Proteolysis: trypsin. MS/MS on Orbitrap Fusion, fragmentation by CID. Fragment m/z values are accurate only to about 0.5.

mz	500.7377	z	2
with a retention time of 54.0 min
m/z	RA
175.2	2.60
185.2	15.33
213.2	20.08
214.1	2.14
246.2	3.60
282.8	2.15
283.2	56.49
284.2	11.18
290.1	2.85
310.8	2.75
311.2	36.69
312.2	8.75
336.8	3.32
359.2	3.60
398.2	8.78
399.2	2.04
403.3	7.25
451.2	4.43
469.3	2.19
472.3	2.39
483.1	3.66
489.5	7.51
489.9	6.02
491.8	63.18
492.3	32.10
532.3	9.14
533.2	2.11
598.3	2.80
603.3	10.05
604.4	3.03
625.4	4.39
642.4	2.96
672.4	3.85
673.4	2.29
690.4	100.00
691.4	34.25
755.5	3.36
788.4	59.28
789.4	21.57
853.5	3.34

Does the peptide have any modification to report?
No modifications to list.

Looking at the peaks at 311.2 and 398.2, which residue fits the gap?
The spacing comes out at 87.0. That corresponds to serine (S), residue mass 87.0.

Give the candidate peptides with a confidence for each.
FYSAELDR
How sure: 99%
Other contenders: none in contention

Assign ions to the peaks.
175.2 → y(1) +R
290.1 → y(2) +D
403.3 → y(3) +L
532.3 → y(4) +E
603.3 → y(5) +A
690.4 → y(6) +S
853.5 → y(7) +Y
311.2 → b(2) +FY
398.2 → b(3) +S
469.3 → b(4) +A
598.3 → b(5) +E
672.4 → y(6)-18
451.2 → b(4)-18
283.2 → a(2)
491.8 → prec-18^2
399.2 → b(3)+i
533.2 → y(4)+i
604.4 → y(5)+i
691.4 → y(6)+i

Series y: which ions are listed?
y1, y2, y3, y4, y5, y6 and y7.

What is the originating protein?
Large ribosomal subunit protein bL28c (AB1Y20_014095, A0AB34IGC7), residues 102 to 109.

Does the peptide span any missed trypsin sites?
None present.